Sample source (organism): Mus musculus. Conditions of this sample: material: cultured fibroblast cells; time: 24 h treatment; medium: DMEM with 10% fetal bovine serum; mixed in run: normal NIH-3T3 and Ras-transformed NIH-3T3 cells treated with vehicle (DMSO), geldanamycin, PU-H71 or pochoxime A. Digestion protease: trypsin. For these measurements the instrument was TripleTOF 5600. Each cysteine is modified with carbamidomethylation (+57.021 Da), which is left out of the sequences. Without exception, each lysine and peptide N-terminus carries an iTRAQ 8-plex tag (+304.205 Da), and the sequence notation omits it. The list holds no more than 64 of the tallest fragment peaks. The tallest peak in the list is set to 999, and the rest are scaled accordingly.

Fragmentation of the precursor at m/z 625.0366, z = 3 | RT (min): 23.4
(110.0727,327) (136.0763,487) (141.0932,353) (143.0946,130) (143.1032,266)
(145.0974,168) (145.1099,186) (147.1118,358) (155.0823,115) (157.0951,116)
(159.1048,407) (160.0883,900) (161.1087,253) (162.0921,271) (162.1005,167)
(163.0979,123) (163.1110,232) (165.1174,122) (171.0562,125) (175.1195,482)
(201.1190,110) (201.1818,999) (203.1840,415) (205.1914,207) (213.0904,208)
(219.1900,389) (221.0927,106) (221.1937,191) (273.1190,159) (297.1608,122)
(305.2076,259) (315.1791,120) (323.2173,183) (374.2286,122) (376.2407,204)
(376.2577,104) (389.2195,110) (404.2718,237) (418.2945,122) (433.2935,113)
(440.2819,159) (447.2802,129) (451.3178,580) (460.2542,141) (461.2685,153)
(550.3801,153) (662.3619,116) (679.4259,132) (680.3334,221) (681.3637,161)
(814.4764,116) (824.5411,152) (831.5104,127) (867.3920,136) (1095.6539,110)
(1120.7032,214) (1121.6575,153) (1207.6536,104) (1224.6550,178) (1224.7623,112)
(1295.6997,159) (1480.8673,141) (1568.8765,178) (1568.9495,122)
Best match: AALRDYETVVK (prob. 90%)
Mass error: -2.7 ppm
Backbone bonds with an ion: 6 of 10
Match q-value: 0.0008
Protein: Serine/threonine-protein phosphatase 5 (Ppp5c, Q60676)
Organism: Mus musculus
Measured neutral mass: 1872.088 Da
Order not fixed by the main ion series: A1-A2, L3-D5, E7-T8
Labelled peaks:
(110.0727,327) [?] (136.0763,487) [Y immonium] (141.0932,353) [?] (143.0946,130) [?] (143.1032,266) [?]
(145.0974,168) [?] (145.1099,186) [?] (147.1118,358) [?] (155.0823,115) [?] (157.0951,116) [?]
(159.1048,407) [?] (160.0883,900) [?] (161.1087,253) [?] (162.0921,271) [?] (162.1005,167) [?]
(163.0979,123) [?] (163.1110,232) [?] (165.1174,122) [?] (171.0562,125) [?] (175.1195,482) [?]
(201.1190,110) [?] (201.1818,999) [?] (203.1840,415) [?] (205.1914,207) [?] (213.0904,208) [?]
(219.1900,389) [?] (221.0927,106) [?] (221.1937,191) [?] (273.1190,159) [?] (297.1608,122) [?]
(305.2076,259) [?] (315.1791,120) [?] (323.2173,183) [?] (374.2286,122) [?] (376.2407,204) [?]
(376.2577,104) [?] (389.2195,110) [?] (404.2718,237) [?] (418.2945,122) [?] (433.2935,113) [?]
(440.2819,159) [y(5)^2] (447.2802,129) [b(2)] (451.3178,580) [y(1)] (460.2542,141) [?] (461.2685,153) [?]
(550.3801,153) [y(2)] (662.3619,116) [b(9)^2] (679.4259,132) [?] (680.3334,221) [?] (681.3637,161) [?]
(814.4764,116) [b(5)-17] (824.5411,152) [?] (831.5104,127) [b(5)] (867.3920,136) [?] (1095.6539,110) [?]
(1120.7032,214) [?] (1121.6575,153) [?] (1207.6536,104) [?] (1224.6550,178) [b(8)] (1224.7623,112) [?]
(1295.6997,159) [?] (1480.8673,141) [?] (1568.8765,178) [?] (1568.9495,122) [?]